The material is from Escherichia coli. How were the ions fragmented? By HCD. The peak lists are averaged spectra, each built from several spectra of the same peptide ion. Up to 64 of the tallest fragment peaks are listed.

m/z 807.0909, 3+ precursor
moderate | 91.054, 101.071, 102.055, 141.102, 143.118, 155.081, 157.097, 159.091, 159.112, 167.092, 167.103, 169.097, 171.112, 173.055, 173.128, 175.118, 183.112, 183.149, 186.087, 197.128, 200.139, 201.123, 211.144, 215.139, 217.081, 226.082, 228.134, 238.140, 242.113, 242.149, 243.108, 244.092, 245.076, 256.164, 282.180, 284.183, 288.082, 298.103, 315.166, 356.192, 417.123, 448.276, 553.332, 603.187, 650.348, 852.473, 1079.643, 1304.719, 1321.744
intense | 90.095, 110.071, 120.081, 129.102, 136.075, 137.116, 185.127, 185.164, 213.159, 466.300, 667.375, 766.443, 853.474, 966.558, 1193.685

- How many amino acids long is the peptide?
  Peptide length = 22 residues.

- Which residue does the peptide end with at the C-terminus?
  Arginine, written R.

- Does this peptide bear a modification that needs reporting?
  Yes: a heavy SILAC label on K10 and a heavy SILAC label on R22.

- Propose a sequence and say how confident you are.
  IVGDDEADFK[+8.0142]QNLISVNSPIAR[+10.0083]
Certainty: confident, 99%
Alternatives: none in contention

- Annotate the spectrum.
  y1 185.127
y2 256.164
y4 466.300
y5 553.332
y6 667.375
y7 766.443
y8 853.474
y9 966.558
y10 1079.643
y11 1193.685
y12 1321.744
b2 213.159
y6-NH3 650.348
y12-NH3 1304.719
a2 185.164
internal-VG-CO 129.102
internal-VG 157.097
internal-GD 173.055
internal-IS-CO 173.128
internal-IS-H2O 183.112
internal-PI-CO 183.149
internal-NL-CO 200.139
internal-IS 201.123
internal-PI 211.144
internal-DE-CO 217.081
internal-NL 228.134
internal-QN 243.108
internal-DE 245.076
internal-PIA 282.180
internal-FK[+8.0142] 284.183
internal-GDD 288.082
internal-QNL 356.192
internal-GDDE 417.123
immonium Q 101.071
immonium E 102.055
immonium F 120.081